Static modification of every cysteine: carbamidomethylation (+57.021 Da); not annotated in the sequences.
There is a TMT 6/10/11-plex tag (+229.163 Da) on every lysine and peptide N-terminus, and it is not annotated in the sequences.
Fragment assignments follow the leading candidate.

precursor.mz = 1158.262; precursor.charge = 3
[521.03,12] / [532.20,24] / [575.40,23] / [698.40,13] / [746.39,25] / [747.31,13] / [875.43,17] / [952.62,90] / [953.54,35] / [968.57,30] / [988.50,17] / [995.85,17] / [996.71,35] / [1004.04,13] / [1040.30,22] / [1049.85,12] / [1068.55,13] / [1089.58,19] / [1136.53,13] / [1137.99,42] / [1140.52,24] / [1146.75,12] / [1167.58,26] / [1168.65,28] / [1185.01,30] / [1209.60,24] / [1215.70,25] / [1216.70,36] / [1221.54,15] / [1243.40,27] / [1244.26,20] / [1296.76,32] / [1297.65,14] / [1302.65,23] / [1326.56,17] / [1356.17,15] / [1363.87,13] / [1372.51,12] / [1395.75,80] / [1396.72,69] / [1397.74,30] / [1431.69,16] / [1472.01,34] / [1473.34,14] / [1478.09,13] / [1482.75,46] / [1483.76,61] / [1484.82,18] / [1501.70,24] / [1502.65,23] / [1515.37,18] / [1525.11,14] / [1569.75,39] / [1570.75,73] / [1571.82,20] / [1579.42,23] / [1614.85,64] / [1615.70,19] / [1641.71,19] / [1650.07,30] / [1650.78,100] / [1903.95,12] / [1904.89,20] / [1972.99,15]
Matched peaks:
532.20,y5
746.39,y7
875.43,y8
988.50,y9
1215.70,y11
1302.65,y12
1501.70,y14
1903.95,y18
952.62,y18 2+
995.85,y19 2+
1068.55,b9
1167.58,b10
1296.76,b11
1395.75,b12
698.40,b12 2+
1482.75,b13
1569.75,b14
1243.40,b23 2+
1650.07,b31 2+
1972.99,y19-H2O
747.31,y7 13C
1297.65,b11 13C
1396.72,b12 13C
1502.65,y14 13C
Call: TPQGPVSATVEVSSPTGFAQSQVLEDVSQAAR - 90%
PTMs: only the fixed ones
Elemental formula: C146[13C]4H243N40[15N]O53
Share of listed intensity explained: 40%
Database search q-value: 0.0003
Source protein: Synemin (SYNM, O15061)
Residues: 1094-1125
Species: Homo sapiens
Observed mass: 3471.764 Da
Stretches of unproven order: T1-T9, P15-F18, A19-Q20, Q22-V23, D26-V27, S28-A31

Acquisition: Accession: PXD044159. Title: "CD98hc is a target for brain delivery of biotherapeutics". The sample analysed here came from Homo sapiens. Protease: trypsin. Fragmentation: CID; instrument: Orbitrap Fusion. MS2 resolution: low (0.5 m/z tolerance).